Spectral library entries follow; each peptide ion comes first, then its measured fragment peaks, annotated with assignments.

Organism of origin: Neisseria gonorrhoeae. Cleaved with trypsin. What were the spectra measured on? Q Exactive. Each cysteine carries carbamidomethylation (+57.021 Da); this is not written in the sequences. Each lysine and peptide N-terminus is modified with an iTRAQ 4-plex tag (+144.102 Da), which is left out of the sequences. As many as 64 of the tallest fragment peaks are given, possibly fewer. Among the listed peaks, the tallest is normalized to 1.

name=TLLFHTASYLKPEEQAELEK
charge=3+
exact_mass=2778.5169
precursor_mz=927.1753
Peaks
110.072(0.147) "imm. H"
145.109(0.509) "cleaved tag"
163.119(0.125)
175.119(0.102)
218.162(0.137) "a1"
228.183(0.157)
229.208(0.601)
231.215(0.832)
233.222(0.933)
246.157(0.273) "b1"
258.193(0.081)
291.214(0.494) "y1"
301.199(0.109)
359.240(0.377) "b2"
372.236(0.077)
388.268(0.100)
420.259(0.216) "y2"
444.331(0.169) "a3"
472.325(0.717) "b3"
485.319(0.090)
533.342(0.213) "y3"
557.321(0.087)
584.390(0.183)
591.391(0.085)
619.390(0.268) "b4"
662.384(0.099) "y4"
733.417(0.183) "y5"
743.042(0.237)
756.449(0.102) "b5"
808.466(0.114)
861.477(0.090) "y6"
893.441(0.101)
921.512(0.166) "precursor-NH3^3+"
921.814(0.120)
945.522(0.167)
984.559(0.085)
990.525(0.092) "y7"
1072.529(0.057)
1081.080(0.118) "y16^2+"
1081.573(0.334)
1092.589(0.053)
1099.587(0.054)
1107.964(0.046)
1119.573(0.055) "y8"
1154.619(0.109) "y17^2+"
1212.615(0.049)
1216.616(1.000) "y9"
1218.634(0.150)
1271.643(0.272)
1297.566(0.093)
1309.697(0.055)
1318.201(0.111)
1318.647(0.226)
1370.698(0.093)
1483.791(0.062)
1488.809(0.107) "y10"
1563.918(0.397) "b11"
1599.750(0.309)
1602.907(0.051)
1611.863(0.057)
1710.922(0.136)
2025.100(0.314)
2309.200(0.130)
2483.101(0.048)
Estimated probability: 99%

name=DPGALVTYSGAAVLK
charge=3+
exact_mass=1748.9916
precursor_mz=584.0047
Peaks
119.049(0.035)
136.076(0.471) "imm. Y"
143.118(0.031)
145.061(0.032) "internal SG"
145.108(0.071) "cleaved tag"
155.082(0.030) "internal PG"
159.092(0.042)
183.113(0.048)
188.152(0.053)
200.103(0.052) "internal GAA"
216.098(0.094) "internal SGA"
226.119(0.081) "internal PGA"
227.214(0.153)
231.215(0.185)
233.092(0.033)
233.222(0.229)
237.123(0.124) "internal TY-CO"
246.194(0.037)
260.137(0.265) "b1"
265.118(0.030) "internal TY"
271.175(0.027)
287.135(0.077) "internal SGAA"
290.113(0.043)
291.215(0.646) "y1"
296.197(0.029)
311.208(0.040)
334.140(0.084)
339.202(0.075) "internal PGAL"
348.235(0.044)
362.252(0.031)
386.203(0.028)
404.229(0.029)
404.299(0.785) "y2"
414.210(0.148) "b3"
438.271(0.028) "internal PGALV"
457.253(0.124) "a4"
477.276(0.031)
485.248(0.847) "b4"
494.322(0.043)
503.368(0.327) "y3"
517.309(0.067)
521.311(0.034)
570.337(0.142) "a5"
574.405(0.319) "y4"
577.414(0.028)
588.310(0.029)
596.332(0.037)
598.332(1.000) "b5"
645.439(0.092) "y5"
669.402(0.036) "a6"
697.400(0.515) "b6"
702.464(0.262) "y6"
742.995(0.035)
754.426(0.059)
780.437(0.646) "b7-H2O"
789.495(0.255) "y7"
798.448(0.344) "b7"
831.468(0.046)
915.505(0.066)
943.503(0.099) "b8-H2O"
952.564(0.071) "y8"
1030.529(0.028) "b9-H2O"
1053.610(0.032) "y9"
1087.548(0.078) "b10-H2O"
Estimated probability: 99%

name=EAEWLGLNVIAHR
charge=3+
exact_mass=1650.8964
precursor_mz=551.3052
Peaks
110.072(0.235) "imm. H"
120.081(0.088)
130.065(0.034)
136.076(0.061)
143.118(0.034)
145.109(0.118) "cleaved tag"
163.120(0.033)
175.119(0.140) "y1"
209.104(0.035)
218.162(0.042)
227.214(0.276)
231.215(0.303)
233.222(0.354)
246.157(0.056) "a1"
246.193(0.034)
264.109(0.045)
274.152(0.056) "b1"
291.215(0.574)
295.150(0.047) "y2-NH3"
303.178(0.040)
317.176(0.075)
345.189(0.049) "b2"
371.252(0.043)
383.215(0.151) "y3"
406.229(0.088)
422.257(0.048)
434.220(0.118)
438.284(0.516)
446.237(0.062) "a3"
474.232(0.398) "b3"
496.300(0.228) "y4"
516.378(0.049)
529.349(0.141)
535.270(0.036)
553.312(0.110)
563.259(0.142)
575.344(0.304)
595.368(0.102) "y5"
601.463(0.048)
616.328(0.057)
628.414(0.160)
632.316(0.138) "a4"
652.378(0.041)
660.309(0.278) "b4"
677.288(0.036)
678.288(1.000)
709.409(0.227) "y6"
727.388(0.041)
728.393(0.134)
729.382(0.203)
731.370(0.037)
741.500(0.035)
743.129(0.048)
763.378(0.057)
773.394(0.113) "b5"
791.372(0.260)
815.528(0.525)
819.381(0.036)
830.417(0.261) "b6"
862.490(0.037) "y8-NH3"
879.513(0.074) "y8"
880.530(0.043)
928.604(0.087)
1173.729(0.037)
Estimated probability: 99%